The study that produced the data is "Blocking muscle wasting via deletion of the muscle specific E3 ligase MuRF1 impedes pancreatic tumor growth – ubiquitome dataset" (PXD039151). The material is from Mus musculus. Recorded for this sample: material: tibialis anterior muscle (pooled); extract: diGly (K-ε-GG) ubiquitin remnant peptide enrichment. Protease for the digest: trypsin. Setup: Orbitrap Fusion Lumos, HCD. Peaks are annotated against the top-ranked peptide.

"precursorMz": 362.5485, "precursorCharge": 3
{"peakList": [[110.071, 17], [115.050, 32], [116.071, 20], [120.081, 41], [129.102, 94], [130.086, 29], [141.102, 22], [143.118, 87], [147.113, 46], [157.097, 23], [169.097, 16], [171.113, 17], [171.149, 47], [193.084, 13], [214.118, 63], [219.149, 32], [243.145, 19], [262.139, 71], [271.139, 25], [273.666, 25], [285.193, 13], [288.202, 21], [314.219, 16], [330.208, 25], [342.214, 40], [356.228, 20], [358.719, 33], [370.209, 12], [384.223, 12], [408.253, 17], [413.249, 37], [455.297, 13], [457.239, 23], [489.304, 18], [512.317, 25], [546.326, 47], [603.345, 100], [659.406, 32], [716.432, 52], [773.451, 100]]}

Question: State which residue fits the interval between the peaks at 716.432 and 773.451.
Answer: Difference 57.019, in line with glycine (G) (residue mass 57.021).

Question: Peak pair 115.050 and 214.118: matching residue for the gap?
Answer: A gap of 99.068 fits valine (V), residue mass 99.068.

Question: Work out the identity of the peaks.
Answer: {"147.113": "y1", "262.139": "y2", "603.345": "y4", "716.432": "y5", "358.719": "y5++", "773.451": "y6", "115.050": "b2", "214.118": "b3", "370.209": "b5", "129.102": "y1-H2O", "130.086": "y1-NH3", "342.214": "a5", "413.249": "internal GIK[+114.0429]", "455.297": "internal IK[+114.0429]V", "457.239": "internal K[+114.0429]VD", "512.317": "internal VGIK[+114.0429]"}

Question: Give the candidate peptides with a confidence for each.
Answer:
1. GGVVGIK[+114.0429]VDK (99%)

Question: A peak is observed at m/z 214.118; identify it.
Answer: It is b3 at m/z 214.118: the first 3 residues (GGV), charge 1+.

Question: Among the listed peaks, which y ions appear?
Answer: y1, y2, y4, y5 and y6.